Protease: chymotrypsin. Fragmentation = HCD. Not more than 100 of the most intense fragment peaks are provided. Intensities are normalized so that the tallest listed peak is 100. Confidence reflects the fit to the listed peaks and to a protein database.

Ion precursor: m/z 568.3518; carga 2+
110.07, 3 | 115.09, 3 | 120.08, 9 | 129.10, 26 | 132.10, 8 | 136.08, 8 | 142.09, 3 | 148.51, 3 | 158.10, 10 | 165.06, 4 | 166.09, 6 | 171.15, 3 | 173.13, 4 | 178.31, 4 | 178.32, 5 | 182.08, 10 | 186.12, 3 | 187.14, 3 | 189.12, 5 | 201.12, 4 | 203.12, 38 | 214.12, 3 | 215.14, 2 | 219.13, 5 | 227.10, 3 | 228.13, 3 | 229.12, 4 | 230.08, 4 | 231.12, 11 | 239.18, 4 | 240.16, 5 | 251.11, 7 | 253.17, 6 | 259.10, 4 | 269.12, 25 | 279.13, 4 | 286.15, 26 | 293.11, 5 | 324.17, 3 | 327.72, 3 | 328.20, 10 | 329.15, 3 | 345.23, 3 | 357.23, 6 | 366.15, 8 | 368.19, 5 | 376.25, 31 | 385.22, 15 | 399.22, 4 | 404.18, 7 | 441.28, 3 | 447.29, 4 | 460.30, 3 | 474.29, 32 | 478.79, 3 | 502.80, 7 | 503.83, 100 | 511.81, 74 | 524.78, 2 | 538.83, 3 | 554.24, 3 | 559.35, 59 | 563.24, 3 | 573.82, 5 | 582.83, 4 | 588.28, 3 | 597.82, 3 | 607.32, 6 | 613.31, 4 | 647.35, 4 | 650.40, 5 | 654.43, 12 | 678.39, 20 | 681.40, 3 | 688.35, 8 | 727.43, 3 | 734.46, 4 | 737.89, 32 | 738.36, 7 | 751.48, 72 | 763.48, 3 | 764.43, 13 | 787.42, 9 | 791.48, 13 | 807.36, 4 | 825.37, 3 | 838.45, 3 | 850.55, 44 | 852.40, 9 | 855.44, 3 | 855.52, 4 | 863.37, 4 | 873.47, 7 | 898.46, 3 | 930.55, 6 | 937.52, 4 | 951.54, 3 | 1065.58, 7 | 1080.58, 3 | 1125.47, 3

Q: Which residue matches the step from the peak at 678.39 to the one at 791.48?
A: That is a gap of 113.09, so it matches leucine or isoleucine (L/I) (residue mass 113.08).

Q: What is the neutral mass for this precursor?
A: The value is 1134.689 Da, the product of (m/z − 1.00728) and 2.

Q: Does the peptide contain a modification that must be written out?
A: Nope.

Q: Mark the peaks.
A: 132.10 [y1] | 189.12 [y2] | 345.23 [y3] | 654.43 [y6] | 327.72 [y6 2+] | 751.48 [y7] | 376.25 [y7 2+] | 850.55 [y8] | 503.83 [y9 2+] | 286.15 [b2] | 385.22 [b3] | 678.39 [b6] | 791.48 [b7] | 474.29 [b8 2+] | 502.80 [b9 2+] | 328.20 [y3-NH3] | 441.28 [y4-NH3] | 734.46 [y7-NH3] | 269.12 [b2-NH3] | 368.19 [b3-NH3] | 930.55 [b8-NH3] | 357.23 [a3] | 650.40 [a6] | 763.48 [a7] | 559.35 [precursor-H2O 2+]

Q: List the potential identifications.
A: ERVPPVIRGL - 99%

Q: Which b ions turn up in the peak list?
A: b2, b3, b6, b7, b8 and b9.

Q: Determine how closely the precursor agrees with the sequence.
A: The calculated m/z is 568.3509, so the error is +1.5 ppm.

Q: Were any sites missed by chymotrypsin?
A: No site was missed.

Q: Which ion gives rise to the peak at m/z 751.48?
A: Ion y7 is the peak at m/z 751.48: the last 7 residues (PPVIRGL), charge 1+.